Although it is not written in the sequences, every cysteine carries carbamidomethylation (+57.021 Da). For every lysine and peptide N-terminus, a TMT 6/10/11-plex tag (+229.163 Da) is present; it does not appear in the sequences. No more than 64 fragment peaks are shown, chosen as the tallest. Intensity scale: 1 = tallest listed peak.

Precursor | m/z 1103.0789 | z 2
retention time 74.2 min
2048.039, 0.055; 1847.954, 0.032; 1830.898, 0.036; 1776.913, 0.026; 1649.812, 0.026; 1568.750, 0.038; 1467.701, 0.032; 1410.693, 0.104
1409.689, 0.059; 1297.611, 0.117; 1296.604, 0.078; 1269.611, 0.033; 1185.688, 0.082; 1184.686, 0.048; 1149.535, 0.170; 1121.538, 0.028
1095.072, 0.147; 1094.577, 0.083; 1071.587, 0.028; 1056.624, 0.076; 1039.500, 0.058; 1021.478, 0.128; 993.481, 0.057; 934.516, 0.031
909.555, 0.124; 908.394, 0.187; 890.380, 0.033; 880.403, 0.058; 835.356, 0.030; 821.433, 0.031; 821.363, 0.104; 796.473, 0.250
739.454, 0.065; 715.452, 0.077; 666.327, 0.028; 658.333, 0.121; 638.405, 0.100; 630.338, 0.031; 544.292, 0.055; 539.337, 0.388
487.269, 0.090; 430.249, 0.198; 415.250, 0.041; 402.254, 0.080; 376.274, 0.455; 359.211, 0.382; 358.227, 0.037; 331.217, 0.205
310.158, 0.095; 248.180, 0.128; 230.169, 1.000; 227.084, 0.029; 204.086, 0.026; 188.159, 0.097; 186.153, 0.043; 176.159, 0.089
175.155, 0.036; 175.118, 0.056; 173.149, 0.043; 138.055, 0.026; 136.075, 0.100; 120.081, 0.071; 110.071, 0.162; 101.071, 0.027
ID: EAGGNM[Dioxidation]SIQFLGTVYK
Est. probability: 90%
Modified residues: dioxidation on M6 | Chemical formula: C92[13C]8H159N21[15N]2O30S | Bond coverage: 15 of 15 | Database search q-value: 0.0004 | From protein: Propionyl-CoA carboxylase alpha chain, mitochondrial (Pcca, Q91ZA3) | Position in protein: 616-631 | Precursor neutral mass: 2204.143 Da | Order taken from the database: none
Fragment matches: 376.27 -> y1; 539.34 -> y2; 638.41 -> y3; 739.45 -> y4; 796.47 -> y5; 909.56 -> y6; 1056.62 -> y7; 1184.69 -> y8; 359.21 -> b1; 430.25 -> b2; 487.27 -> b3; 544.29 -> b4; 658.33 -> b5; 821.36 -> b6; 908.39 -> b7; 1021.48 -> b8; 1149.54 -> b9; 1296.60 -> b10; 1409.69 -> b11; 890.38 -> b7-H2O; 1649.81 -> b14-NH3; 331.22 -> a1; 402.25 -> a2; 630.34 -> a5; 880.40 -> a7; 993.48 -> a8; 1121.54 -> a9; 1094.58 -> prec-NH3^2; 101.07 -> Imm-Q; 120.08 -> Imm-F; 136.08 -> Imm-Y; 230.17 -> cleaved tag; 1095.07 -> prec-NH3^2 isotope; 1297.61 -> b10 isotope

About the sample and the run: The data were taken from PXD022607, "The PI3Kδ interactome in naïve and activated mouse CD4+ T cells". Species sampled: Mus musculus. Experimental condition: material: CD4+ T cell blasts; extract: streptavidin affinity purification; mixed: p110δ-AviTag vs control pull-down, unstimulated vs TCR-stimulated. enzyme=trypsin. Note that the data were acquired on Q Exactive Plus with HCD fragmentation.